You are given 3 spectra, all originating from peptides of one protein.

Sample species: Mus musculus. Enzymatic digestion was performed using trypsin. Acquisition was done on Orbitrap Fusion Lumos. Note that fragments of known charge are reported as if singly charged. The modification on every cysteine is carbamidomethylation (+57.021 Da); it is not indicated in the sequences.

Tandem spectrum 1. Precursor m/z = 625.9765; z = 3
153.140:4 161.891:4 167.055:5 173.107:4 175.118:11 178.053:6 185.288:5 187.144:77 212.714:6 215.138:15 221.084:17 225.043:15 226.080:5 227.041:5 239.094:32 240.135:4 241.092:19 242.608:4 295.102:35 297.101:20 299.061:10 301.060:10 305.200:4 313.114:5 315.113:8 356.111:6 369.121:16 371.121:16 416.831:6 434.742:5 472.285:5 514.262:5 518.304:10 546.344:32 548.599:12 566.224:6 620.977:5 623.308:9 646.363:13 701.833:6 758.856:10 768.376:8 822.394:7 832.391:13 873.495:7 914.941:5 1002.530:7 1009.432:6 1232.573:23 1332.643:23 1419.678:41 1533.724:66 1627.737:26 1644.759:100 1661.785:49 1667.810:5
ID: TLQNSSDQENIQNTKR (confidence 99%)
Ion assignments: 175.118 [y1], 518.304 [y4], 646.363 [y5], 873.495 [y7], 1002.530 [y8], 623.308 [y10++], 1332.643 [y11], 1419.678 [y12], 1533.724 [y13], 1661.785 [y14], 215.138 [b2], 701.833 [y12-NH3++], 758.856 [y13-NH3++], 1644.759 [y14-NH3], 822.394 [y14-H2O++], 187.144 [a2]

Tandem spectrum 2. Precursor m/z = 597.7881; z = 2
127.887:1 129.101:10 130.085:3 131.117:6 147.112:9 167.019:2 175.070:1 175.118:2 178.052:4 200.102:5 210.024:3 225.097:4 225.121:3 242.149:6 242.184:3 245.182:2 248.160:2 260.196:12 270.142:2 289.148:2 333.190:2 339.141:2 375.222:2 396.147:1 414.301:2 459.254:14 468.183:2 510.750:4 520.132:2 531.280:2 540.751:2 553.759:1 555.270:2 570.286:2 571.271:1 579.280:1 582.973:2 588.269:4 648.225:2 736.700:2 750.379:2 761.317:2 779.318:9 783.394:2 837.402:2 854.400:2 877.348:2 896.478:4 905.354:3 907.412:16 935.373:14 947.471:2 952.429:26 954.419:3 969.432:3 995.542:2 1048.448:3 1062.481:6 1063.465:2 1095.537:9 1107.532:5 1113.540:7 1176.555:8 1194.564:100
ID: SSIKDCEDIK (confidence 99%)
Ion assignments: 147.112 [y1], 260.196 [y2], 375.222 [y3], 779.318 [y6], 907.412 [y7], 510.750 [y8++], 1107.532 [y9], 175.070 [b2], 531.280 [b5], 935.373 [b8], 468.183 [b8++], 1048.448 [b9], 129.101 [y1-H2O], 130.085 [y1-NH3], 242.184 [y2-H2O], 761.317 [y6-H2O], 270.142 [b3-H2O], 1194.564 [precursor], 520.132 [internal DCED]

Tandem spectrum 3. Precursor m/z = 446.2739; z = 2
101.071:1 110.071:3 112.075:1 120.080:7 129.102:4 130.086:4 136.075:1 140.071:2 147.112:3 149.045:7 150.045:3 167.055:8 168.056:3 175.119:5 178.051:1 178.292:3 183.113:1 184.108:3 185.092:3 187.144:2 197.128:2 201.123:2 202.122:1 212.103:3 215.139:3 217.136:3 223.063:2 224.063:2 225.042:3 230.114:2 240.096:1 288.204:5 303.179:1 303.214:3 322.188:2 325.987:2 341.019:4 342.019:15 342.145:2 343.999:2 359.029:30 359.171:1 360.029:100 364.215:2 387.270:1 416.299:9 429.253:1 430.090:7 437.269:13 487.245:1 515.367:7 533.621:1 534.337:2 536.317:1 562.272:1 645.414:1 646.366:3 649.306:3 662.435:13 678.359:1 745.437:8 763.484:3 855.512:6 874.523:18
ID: QTFVIRK (confidence 99%)
Ion assignments: 147.112 [y1], 303.214 [y2], 416.299 [y3], 515.367 [y4], 662.435 [y5], 763.484 [y6], 230.114 [b2], 745.437 [b6], 129.102 [y1-H2O], 130.086 [y1-NH3], 645.414 [y5-NH3], 212.103 [b2-H2O], 359.171 [b3-H2O], 364.215 [b6-H2O++], 101.071 [a1], 202.122 [a2], 437.269 [precursor-H2O++], 120.080 [imm. F]

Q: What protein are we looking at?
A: Shugoshin 2A (Sgo2a, Q7TSY8).

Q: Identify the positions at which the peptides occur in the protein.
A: TLQNSSDQENIQNTKR (460-475), QTFVIRK (520-526), SSIKDCEDIK (847-856).

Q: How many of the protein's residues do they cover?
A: They account for 33 of the protein's 1164 residues (3%).